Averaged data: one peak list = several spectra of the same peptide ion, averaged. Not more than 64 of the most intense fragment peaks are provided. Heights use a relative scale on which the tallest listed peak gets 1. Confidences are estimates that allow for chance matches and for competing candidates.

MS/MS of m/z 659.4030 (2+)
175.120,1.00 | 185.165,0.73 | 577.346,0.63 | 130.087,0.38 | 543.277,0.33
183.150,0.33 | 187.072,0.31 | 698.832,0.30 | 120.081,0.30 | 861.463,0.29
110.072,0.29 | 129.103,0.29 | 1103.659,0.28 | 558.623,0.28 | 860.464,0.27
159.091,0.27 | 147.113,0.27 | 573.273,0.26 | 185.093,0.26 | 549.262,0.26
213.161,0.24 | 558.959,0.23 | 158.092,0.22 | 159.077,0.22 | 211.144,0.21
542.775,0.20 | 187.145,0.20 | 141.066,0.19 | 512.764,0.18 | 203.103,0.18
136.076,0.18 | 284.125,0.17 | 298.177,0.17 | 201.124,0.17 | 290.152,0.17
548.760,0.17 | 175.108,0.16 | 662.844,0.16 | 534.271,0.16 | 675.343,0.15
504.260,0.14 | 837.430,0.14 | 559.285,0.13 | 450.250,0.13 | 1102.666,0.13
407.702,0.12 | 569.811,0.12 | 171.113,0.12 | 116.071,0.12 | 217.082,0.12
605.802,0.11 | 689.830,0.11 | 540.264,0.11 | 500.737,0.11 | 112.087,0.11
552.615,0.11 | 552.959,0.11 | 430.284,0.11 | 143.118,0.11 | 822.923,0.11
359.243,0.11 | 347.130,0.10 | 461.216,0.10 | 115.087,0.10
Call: TTLTAAITT(me)VLAK, 0.60
Identified fragments:
175.120,1.00 "?" | 185.165,0.73 "?" | 577.346,0.63 "?" | 130.087,0.38 "y1-NH3" | 543.277,0.33 "?"
183.150,0.33 "?" | 187.072,0.31 "?" | 698.832,0.30 "?" | 120.081,0.30 "?" | 861.463,0.29 "?"
110.072,0.29 "?" | 129.103,0.29 "y1-H2O" | 1103.659,0.28 "?" | 558.623,0.28 "?" | 860.464,0.27 "?"
159.091,0.27 "?" | 147.113,0.27 "y1" | 573.273,0.26 "?" | 185.093,0.26 "b2-H2O" | 549.262,0.26 "?"
213.161,0.24 "?" | 558.959,0.23 "?" | 158.092,0.22 "?" | 159.077,0.22 "?" | 211.144,0.21 "?"
542.775,0.20 "?" | 187.145,0.20 "?" | 141.066,0.19 "?" | 512.764,0.18 "?" | 203.103,0.18 "b2"
136.076,0.18 "?" | 284.125,0.17 "?" | 298.177,0.17 "b3-H2O" | 201.124,0.17 "y2-NH3" | 290.152,0.17 "?"
548.760,0.17 "?" | 175.108,0.16 "a2" | 662.844,0.16 "?" | 534.271,0.16 "?" | 675.343,0.15 "?"
504.260,0.14 "?" | 837.430,0.14 "?" | 559.285,0.13 "?" | 450.250,0.13 "?" | 1102.666,0.13 "?"
407.702,0.12 "?" | 569.811,0.12 "?" | 171.113,0.12 "?" | 116.071,0.12 "?" | 217.082,0.12 "?"
605.802,0.11 "?" | 689.830,0.11 "?" | 540.264,0.11 "?" | 500.737,0.11 "?" | 112.087,0.11 "?"
552.615,0.11 "?" | 552.959,0.11 "?" | 430.284,0.11 "?" | 143.118,0.11 "?" | 822.923,0.11 "?"
359.243,0.11 "?" | 347.130,0.10 "?" | 461.216,0.10 "?" | 115.087,0.10 "?"

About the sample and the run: Sample species: Escherichia coli. The peptide ions were fragmented by HCD.